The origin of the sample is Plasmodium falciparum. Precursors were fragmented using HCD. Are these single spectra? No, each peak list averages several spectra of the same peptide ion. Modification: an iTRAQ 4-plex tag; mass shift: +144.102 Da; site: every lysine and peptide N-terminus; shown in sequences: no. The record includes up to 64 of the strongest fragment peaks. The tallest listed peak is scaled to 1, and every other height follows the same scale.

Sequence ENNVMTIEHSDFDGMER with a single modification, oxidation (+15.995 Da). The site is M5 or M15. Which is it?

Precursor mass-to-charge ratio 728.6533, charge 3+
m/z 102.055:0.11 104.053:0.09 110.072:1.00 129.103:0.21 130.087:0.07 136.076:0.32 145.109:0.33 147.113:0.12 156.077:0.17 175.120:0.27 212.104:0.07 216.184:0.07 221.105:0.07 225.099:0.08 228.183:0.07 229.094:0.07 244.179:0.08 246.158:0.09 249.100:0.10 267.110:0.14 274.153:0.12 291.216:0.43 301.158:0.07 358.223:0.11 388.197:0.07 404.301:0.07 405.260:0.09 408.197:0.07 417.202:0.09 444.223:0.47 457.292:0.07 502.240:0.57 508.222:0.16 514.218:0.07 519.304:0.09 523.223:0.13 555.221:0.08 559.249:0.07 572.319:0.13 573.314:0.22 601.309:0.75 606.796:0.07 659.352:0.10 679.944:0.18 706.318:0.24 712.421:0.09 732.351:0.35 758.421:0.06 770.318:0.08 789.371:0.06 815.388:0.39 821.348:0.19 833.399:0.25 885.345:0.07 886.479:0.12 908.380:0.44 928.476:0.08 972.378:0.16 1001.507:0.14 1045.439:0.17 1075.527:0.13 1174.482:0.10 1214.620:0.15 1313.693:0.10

Putting the modification on M15 matches b(5) at 732.351, b(6) at 833.399 and y(8) at 972.378; putting it on M5 does not. Site assignment: M15 (ENNVMTIEHSDFDGM[Oxidation]ER).

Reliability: very high, 99%
Assignments:
102.055  imm. E
104.053  imm. M
110.072  imm. H
145.109  cleaved tag
175.120  y(1)
225.099  internal-HS
229.094  internal-NN
246.158  a(1)
249.100  internal-EH-H2O
267.110  internal-EH
274.153  b(1)
388.197  b(2)
444.223  y(4)-CH4SO
502.240  b(3)
508.222  y(4)
523.223  y(9)-CH4SO++
555.221  y(9)++
559.249  y(5)-CH4SO
573.314  a(4)
601.309  b(4)
606.796  b(9)++
706.318  y(6)-CH4SO
732.351  b(5)
770.318  y(6)
815.388  b(6)-H2O
821.348  y(7)-CH4SO
833.399  b(6)
885.345  y(7)
908.380  y(8)-CH4SO
928.476  b(7)-H2O
972.378  y(8)
1045.439  y(9)-CH4SO
1075.527  b(8)
1174.482  y(10)-CH4SO